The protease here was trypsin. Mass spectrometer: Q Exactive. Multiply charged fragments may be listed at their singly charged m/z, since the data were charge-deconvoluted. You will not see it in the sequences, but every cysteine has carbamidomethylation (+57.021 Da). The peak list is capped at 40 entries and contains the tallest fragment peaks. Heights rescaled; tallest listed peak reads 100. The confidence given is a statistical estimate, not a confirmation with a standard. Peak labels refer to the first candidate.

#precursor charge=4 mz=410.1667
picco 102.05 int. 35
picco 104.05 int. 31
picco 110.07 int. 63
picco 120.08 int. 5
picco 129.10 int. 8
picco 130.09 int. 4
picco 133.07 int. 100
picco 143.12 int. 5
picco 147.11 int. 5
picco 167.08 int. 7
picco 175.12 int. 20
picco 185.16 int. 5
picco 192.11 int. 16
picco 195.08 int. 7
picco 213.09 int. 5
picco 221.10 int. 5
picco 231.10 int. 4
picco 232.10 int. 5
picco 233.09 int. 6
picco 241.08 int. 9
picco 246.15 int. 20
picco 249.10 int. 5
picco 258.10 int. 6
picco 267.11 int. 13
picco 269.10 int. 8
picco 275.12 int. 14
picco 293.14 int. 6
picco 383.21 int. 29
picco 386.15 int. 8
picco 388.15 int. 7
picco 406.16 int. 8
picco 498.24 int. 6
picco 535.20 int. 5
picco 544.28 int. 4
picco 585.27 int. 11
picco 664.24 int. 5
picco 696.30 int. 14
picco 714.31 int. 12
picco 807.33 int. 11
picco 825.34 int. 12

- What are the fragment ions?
  y1 175.12; y2 246.15; y3 383.21; y3++ 192.11; y4 498.24; y5 585.27; y5++ 293.14; y6 714.31; b2 269.10; b3 406.16; b4 535.20; y6-H2O 696.30; y7-H2O 825.34; b3-H2O 388.15; int(HE-H2O) 249.10; int(HE) 267.11; int(HH) 275.12; E immonium 102.05; M immonium 104.05; H immonium 110.07

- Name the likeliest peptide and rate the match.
  MHHEMEEESDHAR - very strong